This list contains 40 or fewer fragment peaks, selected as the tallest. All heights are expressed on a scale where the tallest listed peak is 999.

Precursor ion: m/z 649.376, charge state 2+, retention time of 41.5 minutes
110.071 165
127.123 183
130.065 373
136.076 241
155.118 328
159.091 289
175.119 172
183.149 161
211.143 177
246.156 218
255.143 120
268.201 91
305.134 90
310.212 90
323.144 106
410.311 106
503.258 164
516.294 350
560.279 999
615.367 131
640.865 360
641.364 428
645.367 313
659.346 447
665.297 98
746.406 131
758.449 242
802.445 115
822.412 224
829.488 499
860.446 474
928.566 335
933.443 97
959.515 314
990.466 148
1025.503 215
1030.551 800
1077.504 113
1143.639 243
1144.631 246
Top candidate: [+26.0157]-KLAVNMVPFPR, 85%
Calculated mass: 1296.7376 Da
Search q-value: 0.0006
Fragment annotation: 175.119 y1; 516.294 y4; 615.367 y5; 746.406 y6; 860.446 y7; 959.515 y8; 1030.551 y9; 1143.639 y10; 155.118 b1; 268.201 b2; 255.143 y2-NH3; 127.123 a1; 640.865 prec-NH3^2; 641.364 prec-NH3^2+i

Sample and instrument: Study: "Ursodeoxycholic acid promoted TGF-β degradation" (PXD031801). Organism of origin: Mus musculus. Experimental condition: strain: HEK293T; material: immunoprecipitate from cells. Digestion was done with trypsin. Measured on Orbitrap Fusion Lumos (HCD).